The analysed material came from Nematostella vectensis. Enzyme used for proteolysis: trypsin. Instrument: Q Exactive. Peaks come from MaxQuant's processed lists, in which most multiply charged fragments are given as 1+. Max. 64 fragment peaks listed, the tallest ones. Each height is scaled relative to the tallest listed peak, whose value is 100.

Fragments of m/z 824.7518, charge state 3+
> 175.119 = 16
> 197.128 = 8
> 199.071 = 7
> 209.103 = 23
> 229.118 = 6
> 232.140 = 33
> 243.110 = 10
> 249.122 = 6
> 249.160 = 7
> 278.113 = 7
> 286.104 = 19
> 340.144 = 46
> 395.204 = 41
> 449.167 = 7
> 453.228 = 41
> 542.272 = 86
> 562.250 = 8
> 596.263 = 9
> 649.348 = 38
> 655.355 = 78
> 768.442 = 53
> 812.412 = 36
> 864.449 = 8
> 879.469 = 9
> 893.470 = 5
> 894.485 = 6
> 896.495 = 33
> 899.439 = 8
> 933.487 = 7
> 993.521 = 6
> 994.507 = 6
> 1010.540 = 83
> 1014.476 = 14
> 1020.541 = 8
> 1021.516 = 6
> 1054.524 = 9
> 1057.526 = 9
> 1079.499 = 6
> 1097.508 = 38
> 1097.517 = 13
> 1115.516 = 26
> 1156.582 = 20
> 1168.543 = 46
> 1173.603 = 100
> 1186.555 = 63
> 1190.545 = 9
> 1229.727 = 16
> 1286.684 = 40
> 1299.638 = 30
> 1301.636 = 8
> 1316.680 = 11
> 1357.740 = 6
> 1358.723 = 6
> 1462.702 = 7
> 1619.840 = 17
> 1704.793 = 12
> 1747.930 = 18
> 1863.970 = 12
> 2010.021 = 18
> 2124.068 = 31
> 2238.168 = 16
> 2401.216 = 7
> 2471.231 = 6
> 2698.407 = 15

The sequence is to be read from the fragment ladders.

The precursor, m/z 824.7518 with charge state 3+, has neutral mass 2471.234 Da.

Here is the y series, read from the C-terminus and starting from water plus a proton (19.018):
y1 175.119: +156.101 = R
y2 232.140: +57.021 = G
y3 395.204: +163.064 = Y
y4 542.272: +147.068 = F
y5 655.355: +113.083 = L/I
y6 768.442: +113.087 = L/I
y7 896.495: +128.053 = Q
y8 1010.540: +114.045 = N
y9 1173.603: +163.063 = Y
y10 1286.684: +113.081 = L/I
The whole peptide (MH+) lies 1185.56 above the last y ion, matching an open gap

b fragments, read from the N-terminus, starting with one proton (1.007):
b2 209.103: +208.096 = possibly A + H (order not shown)
b3 340.144: +131.041 = M
b4 453.228: +113.084 = L/I
b6 649.348: +196.120 = possibly P + V (order not shown)
b7 812.412: +163.064 = Y
b8 899.439: +87.027 = S
b9 1014.476: +115.037 = D
b10 1115.516: +101.040 = T
b11 1186.555: +71.039 = A
b12 1299.638: +113.083 = L/I
b13 1462.702: +163.064 = Y
b15 1704.793: +242.091 = possibly N + Q (order not shown)

Together the steps give [208.096]ML[196.120]YSDTALYNQLLFYGR, with each open stretch written as its mass. Each L may be isoleucine.

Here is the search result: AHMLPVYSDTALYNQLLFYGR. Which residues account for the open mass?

AH accounts for the 208.096 gap (calc. 208.096).
PV accounts for the 196.120 gap (calc. 196.121).
Peptide mass: 2471.231 Da (calculated).

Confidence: 0.99
Fragment ions:
ion	m/z
y1+	175.119
internal-PV	197.128
b2+	209.103
y2+	232.140
internal-NQ	243.110
internal-YN	278.113
b3+	340.144
y3+	395.204
b4+	453.228
y4+	542.272
internal-PVYSD	562.250
b6+	649.348
y5+	655.355
y6+	768.442
b7+	812.412
y7-NH3+	879.469
y7+	896.495
b8+	899.439
y8-NH3+	993.521
y8+	1010.540
b9+	1014.476
b10-H2O+	1097.508
b10+	1115.516
y9-NH3+	1156.582
b11-H2O+	1168.543
y9+	1173.603
b11+	1186.555
y10+	1286.684
b12+	1299.638
b13+	1462.702
b15+	1704.793
y20+	2401.216